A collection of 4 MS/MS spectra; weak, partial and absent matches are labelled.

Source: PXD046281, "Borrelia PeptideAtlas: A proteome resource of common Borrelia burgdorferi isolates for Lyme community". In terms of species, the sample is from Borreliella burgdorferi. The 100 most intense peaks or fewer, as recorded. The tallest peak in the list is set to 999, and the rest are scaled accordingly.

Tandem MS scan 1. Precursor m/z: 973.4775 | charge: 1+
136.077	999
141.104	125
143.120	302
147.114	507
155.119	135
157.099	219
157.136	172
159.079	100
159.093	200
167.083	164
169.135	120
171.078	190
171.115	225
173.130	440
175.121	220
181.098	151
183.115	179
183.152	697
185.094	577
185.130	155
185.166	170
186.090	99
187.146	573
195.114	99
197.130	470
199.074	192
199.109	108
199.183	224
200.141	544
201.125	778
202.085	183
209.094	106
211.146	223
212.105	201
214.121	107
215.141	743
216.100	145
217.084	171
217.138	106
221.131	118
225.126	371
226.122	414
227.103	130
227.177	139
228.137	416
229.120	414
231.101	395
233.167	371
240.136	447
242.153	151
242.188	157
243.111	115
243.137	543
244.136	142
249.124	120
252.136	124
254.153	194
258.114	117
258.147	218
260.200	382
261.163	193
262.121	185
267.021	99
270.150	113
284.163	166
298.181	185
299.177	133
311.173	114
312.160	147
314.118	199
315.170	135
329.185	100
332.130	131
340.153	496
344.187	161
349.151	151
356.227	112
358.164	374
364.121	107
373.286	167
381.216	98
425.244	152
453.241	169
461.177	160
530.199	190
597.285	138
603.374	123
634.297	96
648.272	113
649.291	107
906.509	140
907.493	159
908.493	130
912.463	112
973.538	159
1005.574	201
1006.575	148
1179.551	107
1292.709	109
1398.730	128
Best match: (+42.01)-SIN(+0.98)Y(+79.97)LLK
Estimated confidence: medium, 70%
Alternative assignments: (+42.01)-S(+79.97)IN(+0.98)YLLK, very low, 25%
Localization is not certain.
Identified fragments (best match): 136.08 (imm(Y)) | 215.14 (a2) | 243.14 (b2) | 147.11 (y1) | 260.20 (y2) | 358.16 (b3) | 373.29 (y3) | 242.19 (y2-18)

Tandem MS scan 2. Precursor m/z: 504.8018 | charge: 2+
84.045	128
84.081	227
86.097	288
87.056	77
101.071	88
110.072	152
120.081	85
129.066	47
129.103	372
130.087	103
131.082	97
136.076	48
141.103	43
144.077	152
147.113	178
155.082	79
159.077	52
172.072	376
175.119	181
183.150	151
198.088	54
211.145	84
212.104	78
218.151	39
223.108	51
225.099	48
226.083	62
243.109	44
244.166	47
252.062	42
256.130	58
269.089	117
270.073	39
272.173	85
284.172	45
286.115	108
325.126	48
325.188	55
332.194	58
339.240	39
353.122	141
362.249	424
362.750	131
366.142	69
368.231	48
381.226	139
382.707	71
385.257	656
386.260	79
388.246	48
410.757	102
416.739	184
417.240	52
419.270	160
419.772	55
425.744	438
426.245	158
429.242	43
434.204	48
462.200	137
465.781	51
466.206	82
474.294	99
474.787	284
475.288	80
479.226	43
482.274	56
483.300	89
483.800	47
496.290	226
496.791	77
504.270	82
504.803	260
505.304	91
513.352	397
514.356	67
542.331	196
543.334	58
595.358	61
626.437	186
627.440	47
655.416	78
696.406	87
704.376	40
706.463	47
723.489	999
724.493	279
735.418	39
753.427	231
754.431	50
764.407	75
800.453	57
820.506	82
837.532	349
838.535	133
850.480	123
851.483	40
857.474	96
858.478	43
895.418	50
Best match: (+42.01)-QNPIKPLR via the M+1 peak
Estimated confidence: medium, 70%
Alternative assignments: (+42.01)-Q(+0.98)NPIKPLR, very low, 20%
A deamidated peptide is hard to tell from a heavier isotope of the unmodified one.
Identified fragments (best match): 723.49 (y6) | 385.26 (y3) | 362.25 (y6^2+) | 513.35 (y4) | 837.53 (y7) | 86.10 (imm(L/I)) | 724.49 (y6 isotope) | 84.08 (imm(K-17)) | 626.44 (y5) | 175.12 (y1) | 419.27 (y7^2+) | 838.54 (y7 isotope) | 362.75 (y6^2+ isotope) | 84.05 (imm(Q-17)) | 410.76 (y7-17^2+) | 101.07 (imm(Q)) | 820.51 (y7-17) | 386.26 (y3 isotope) | 87.06 (imm(N)) | 514.36 (y4 isotope) | 419.77 (y7^2+ isotope) | 325.19 (int. NPI) | 368.23 (y3-17) | 706.46 (y6-17) | 627.44 (y5 isotope) | 339.24 (int. PIK)

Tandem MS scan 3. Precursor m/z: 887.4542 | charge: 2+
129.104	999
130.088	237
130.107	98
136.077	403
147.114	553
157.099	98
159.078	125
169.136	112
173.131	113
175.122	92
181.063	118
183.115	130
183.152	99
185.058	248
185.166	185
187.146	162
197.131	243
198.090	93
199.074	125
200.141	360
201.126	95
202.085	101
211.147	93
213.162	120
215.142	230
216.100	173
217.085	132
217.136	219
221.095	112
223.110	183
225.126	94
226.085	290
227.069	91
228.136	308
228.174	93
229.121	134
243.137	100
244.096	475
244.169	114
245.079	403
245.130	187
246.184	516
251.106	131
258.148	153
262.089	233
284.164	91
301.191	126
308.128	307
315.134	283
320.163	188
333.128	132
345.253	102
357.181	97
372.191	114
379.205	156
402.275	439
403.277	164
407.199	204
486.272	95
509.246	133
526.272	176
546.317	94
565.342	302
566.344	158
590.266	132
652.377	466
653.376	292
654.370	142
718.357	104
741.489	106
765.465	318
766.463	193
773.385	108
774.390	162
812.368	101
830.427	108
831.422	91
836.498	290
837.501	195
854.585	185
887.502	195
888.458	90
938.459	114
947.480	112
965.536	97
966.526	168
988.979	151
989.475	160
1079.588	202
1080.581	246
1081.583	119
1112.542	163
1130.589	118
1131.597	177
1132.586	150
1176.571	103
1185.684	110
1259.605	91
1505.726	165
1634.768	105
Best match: not identified

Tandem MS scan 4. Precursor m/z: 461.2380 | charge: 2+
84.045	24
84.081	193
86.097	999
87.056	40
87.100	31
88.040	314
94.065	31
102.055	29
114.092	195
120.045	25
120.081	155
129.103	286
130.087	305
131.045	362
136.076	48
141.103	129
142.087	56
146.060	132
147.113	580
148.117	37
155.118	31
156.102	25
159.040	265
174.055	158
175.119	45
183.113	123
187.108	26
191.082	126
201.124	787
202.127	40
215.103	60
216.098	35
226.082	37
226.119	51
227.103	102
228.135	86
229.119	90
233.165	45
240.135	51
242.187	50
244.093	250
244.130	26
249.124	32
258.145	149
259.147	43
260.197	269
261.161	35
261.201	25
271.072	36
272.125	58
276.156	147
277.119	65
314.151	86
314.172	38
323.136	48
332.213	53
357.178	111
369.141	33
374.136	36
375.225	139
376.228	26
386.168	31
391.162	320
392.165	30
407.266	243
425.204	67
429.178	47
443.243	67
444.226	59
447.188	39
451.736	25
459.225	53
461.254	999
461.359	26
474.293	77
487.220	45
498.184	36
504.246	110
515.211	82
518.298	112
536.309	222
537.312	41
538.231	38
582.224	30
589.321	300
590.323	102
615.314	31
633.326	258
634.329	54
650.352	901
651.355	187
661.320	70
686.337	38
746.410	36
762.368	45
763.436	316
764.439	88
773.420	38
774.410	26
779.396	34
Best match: (+42.01)-DLNEFLK via the M+1 peak
Estimated confidence: fairly high, 90%
Calculated monoisotopic mass: 919.4651 Da
Share of listed intensity explained: 48%
Bonds covered: 6 of 6
Order taken from the database: none
Identified fragments: 86.10 (imm(L/I)) | 650.35 (y5) | 147.11 (y1) | 391.16 (int. NEF) | 763.44 (y6) | 88.04 (imm(D)) | 130.09 (y1-17) | 129.10 (y1-18) | 260.20 (y2) | 633.33 (y5-17) | 407.27 (y3) | 536.31 (y4) | 84.08 (imm(K-17)) | 651.36 (y5 isotope) | 120.08 (imm(F)) | 518.30 (y4-18) | 357.18 (a3) | 504.25 (int. LNEF) | 764.44 (y6 isotope) | 634.33 (y5-17 isotope) | 242.19 (y2-18) | 537.31 (y4 isotope) | 87.06 (imm(N)) | 148.12 (y1 isotope) | 746.41 (y6-17) | 87.10 (imm(L/I) isotope) | 392.17 (int. NEF isotope) | 102.06 (imm(E)) | 261.20 (y2 isotope) | 451.74 (parent-18^2+) | 84.05 (imm(E-18))